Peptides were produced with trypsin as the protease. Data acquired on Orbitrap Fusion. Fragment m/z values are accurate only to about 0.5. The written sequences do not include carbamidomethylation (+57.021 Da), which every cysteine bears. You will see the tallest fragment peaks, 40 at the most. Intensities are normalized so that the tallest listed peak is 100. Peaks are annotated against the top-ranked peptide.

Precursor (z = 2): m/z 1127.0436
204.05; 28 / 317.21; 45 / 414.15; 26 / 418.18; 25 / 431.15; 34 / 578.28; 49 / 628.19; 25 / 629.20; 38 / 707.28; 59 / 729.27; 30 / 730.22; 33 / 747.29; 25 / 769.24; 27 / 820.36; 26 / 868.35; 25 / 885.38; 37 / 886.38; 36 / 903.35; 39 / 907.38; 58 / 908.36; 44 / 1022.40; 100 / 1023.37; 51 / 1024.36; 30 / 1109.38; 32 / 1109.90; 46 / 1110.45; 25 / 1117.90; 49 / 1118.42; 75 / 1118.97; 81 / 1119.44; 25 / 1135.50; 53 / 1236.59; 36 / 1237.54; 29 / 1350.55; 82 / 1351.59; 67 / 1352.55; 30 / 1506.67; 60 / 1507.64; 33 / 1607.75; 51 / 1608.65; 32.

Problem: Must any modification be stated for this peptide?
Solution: The answer is no.

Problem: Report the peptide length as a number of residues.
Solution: Length: 22 residues.

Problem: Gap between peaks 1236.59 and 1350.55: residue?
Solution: The residue mass of asparagine (N) is 114.04, which matches the gap of 113.96.

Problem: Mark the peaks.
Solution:
y(3) +GLK: 317.21
y(4) +T: 418.18
y(5) +C: 578.28
y(6) +E: 707.28
y(7) +L: 820.36
y(8) +S: 907.38
y(9) +D: 1022.40
y(10) +I: 1135.50
y(11) +T: 1236.59
y(12) +N: 1350.55
y(14) +GV: 1506.67
y(15) +T: 1607.75
y(16) 2+ +Q: 868.35
b(5): 431.15
b(8) +SQT: 747.29
b(10) +GV: 903.35
b(5)-NH3: 414.15
b(7)-H2O: 628.19
b(7)-NH3: 629.20
b(8)-H2O: 729.27
b(8)-NH3: 730.22
b(10)-H2O: 885.38
p-H2O 2+: 1117.90
p-NH3 2+: 1118.97
y(9) iso1: 1023.37
y(11) iso1: 1237.54
y(12) iso1: 1351.59
y(14) iso1: 1507.64
y(15) iso1: 1608.65

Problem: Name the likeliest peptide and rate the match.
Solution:
1. ASGTNSQTGVNTIDSLECTGLK 99%

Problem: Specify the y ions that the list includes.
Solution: y3, y4, y5, y6, y7, y8, y9, y10, y11, y12, y14, y15 and y16.

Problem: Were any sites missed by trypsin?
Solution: None.

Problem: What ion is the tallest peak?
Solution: The peak at m/z 1022.40 comes from y(9), that is, the last 9 residues (DSLECTGLK), charge 1+.